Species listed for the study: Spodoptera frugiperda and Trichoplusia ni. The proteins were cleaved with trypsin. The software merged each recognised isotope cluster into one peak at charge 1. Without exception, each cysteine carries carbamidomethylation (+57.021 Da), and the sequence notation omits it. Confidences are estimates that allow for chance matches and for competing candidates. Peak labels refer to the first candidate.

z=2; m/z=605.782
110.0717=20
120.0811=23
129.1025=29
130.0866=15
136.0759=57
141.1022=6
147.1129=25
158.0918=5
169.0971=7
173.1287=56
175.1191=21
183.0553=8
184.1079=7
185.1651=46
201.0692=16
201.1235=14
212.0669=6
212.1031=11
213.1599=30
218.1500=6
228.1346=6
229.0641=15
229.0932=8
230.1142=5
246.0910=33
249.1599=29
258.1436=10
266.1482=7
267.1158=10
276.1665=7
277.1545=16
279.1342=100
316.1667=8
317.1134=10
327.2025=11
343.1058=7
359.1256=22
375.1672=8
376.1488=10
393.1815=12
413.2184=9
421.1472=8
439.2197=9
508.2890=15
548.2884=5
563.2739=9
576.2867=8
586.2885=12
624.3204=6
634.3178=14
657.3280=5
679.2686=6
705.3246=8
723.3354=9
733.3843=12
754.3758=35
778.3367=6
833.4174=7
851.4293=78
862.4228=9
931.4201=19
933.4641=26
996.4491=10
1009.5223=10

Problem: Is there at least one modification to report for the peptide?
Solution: Modifications to report: none.

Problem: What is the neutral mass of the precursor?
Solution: (m/z − 1.00728) × 2 = 1209.549 Da.

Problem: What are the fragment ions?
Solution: F immonium at 120.0811; y1-H2O+ at 129.1025; y1-NH3+ at 130.0866; Y immonium at 136.0759; y1+ at 147.1129; b2-NH3+ at 229.0641; b2+ at 246.0910; y2-H2O+ at 258.1436; internal PPA at 266.1482; internal PAF at 316.1667; b3-NH3+ at 343.1058; internal PPAF at 413.2184; y3+ at 439.2197; internal PPAFY at 576.2867; y4+ at 586.2885; y5+ at 657.3280; internal PPAFYE at 705.3246; y6+ at 754.3758; y7-H2O+ at 833.4174; y7+ at 851.4293

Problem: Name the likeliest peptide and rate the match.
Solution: MNNPPAFYEK
Confidence: 0.99
Competing matches: none

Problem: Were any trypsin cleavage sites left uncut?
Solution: Missed sites: 0.

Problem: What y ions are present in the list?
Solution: y1, y3, y4, y5, y6 and y7.

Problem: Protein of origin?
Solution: SFRICE_014714 (SFRICE_014714, A0A2H1WMC9, Spodoptera frugiperda), residues 336 to 345; the same sequence is also encoded elsewhere (other genes: 2).